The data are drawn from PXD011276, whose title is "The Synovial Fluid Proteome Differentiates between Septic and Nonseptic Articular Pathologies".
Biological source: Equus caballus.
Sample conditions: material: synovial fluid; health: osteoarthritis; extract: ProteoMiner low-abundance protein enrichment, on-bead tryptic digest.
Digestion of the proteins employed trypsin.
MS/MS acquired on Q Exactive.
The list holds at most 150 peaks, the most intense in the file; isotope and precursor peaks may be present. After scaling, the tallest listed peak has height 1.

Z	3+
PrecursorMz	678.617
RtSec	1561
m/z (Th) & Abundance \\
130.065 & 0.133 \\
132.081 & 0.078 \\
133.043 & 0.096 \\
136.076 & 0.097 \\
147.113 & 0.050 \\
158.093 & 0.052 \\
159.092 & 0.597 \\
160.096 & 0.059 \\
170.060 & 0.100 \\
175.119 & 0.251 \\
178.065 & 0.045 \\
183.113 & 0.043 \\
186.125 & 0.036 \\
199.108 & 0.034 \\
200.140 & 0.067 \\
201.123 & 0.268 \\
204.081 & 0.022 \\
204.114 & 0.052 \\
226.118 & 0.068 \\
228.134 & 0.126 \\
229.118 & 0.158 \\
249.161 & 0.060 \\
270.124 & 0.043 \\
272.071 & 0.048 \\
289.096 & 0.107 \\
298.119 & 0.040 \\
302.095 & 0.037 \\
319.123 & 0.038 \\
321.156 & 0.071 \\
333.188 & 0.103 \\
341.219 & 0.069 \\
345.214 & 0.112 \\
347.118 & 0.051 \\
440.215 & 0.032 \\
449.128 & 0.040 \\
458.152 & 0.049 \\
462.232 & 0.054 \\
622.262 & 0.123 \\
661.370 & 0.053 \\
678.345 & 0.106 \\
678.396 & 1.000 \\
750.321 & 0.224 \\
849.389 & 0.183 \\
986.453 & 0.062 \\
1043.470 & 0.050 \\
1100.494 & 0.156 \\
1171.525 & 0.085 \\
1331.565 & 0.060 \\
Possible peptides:
- VEWC(+57.02)QC(+57.02)AGGHVQC(+57.02)EGTR (prob. 99%)
Modified residues: carbamidomethylation on C4, carbamidomethylation on C6 and carbamidomethylation on C13
Calculated mass: 2032.8302 Da
Share of listed intensity explained: 55%
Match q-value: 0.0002
Protein: Serine protease HGFAC (HGFAC, A0A3Q2HCG1)
Position in protein: 288-304
Protein's organism: Equus caballus
Stretches of unproven order: V1-E2, W3-Q5, G15-T16
Assignments:
175.119: y1
333.188: y3
462.232: y4
622.262: y5
750.321: y6
849.389: y7
986.453: y8
1043.470: y9
1100.494: y10
1171.525: y11
1331.565: y12
229.118: b2
158.093: y1-NH3
201.123: a2
200.140: int. VQ-CO
228.134: int. VQ
289.096: int. C(+57.02)Q
319.123: int. WC(+57.02)-CO
347.118: int. WC(+57.02)
449.128: int. C(+57.02)QC(+57.02)
133.043: Imm-C(cam)
159.092: Imm-W
160.096: Imm-W+i